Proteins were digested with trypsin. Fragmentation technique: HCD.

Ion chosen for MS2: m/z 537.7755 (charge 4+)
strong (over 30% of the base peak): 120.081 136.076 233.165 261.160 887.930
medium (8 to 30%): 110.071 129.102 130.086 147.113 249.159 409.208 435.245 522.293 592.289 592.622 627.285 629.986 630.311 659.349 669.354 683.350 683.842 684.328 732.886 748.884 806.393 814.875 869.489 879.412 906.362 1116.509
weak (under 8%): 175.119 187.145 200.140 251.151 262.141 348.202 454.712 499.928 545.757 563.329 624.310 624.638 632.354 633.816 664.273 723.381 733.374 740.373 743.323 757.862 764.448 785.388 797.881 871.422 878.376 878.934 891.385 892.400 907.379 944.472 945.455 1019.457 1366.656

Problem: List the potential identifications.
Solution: IFIYDGRGDNQPLHIFDK
Match probability: 99%

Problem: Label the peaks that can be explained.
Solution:
120.081: immonium F
233.165: a2
887.930: y15++
261.160: b2
136.076: immonium Y
869.489: y7
806.393: y14++
147.113: y1
110.071: immonium H
129.102: y1-H2O
879.412: y15-NH3++
748.884: y13++
130.086: y1-NH3
659.349: y5
409.208: y3
522.293: y4
592.622: y15+++ isotope
435.245: y7++
629.986: y16+++
592.289: y15+++
944.472: y16++
740.373: y13-NH3++
251.151: internal LH
797.881: y14-NH3++
262.141: y2
348.202: internal PLH
723.381: internal PLHIFD